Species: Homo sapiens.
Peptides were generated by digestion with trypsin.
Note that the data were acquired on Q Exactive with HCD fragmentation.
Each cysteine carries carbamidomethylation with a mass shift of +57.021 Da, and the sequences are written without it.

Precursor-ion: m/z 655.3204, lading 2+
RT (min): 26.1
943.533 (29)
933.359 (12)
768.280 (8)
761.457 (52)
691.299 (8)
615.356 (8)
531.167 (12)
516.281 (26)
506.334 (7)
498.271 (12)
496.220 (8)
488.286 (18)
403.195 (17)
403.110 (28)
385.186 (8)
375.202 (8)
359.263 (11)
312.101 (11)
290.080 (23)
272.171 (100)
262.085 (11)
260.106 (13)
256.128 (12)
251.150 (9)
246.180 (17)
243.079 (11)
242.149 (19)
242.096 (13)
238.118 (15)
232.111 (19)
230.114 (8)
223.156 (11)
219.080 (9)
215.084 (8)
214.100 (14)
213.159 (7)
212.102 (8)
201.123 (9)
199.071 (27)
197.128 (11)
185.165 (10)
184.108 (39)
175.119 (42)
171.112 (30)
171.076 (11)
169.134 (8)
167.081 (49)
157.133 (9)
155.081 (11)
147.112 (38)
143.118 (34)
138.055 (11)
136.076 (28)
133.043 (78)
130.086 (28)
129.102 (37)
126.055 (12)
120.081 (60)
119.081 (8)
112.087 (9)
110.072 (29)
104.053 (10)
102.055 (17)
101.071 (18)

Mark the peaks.
101.071 [a1+], 102.055 [immonium E], 104.053 [immonium M], 120.081 [immonium F], 129.102 [y1-H2O+], 130.086 [y1-NH3+], 133.043 [immonium C(cam)], 147.112 [y1+], 232.111 [a2+], 238.118 [int(PGT-H2O)], 242.096 [b2-H2O+], 243.079 [b2-NH3+], 246.180 [y2+], 256.128 [int(PGT)], 260.106 [b2+], 359.263 [y3+], 403.110 [b3-NH3+], 403.195 [int(PGTF)], 506.334 [y4+], 516.281 [int(PGTFL)], 531.167 [b4-H2O+], 761.457 [y7+], 933.359 [b8-H2O+]

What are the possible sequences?
QMCEPGTFLVK
Conf.: 99%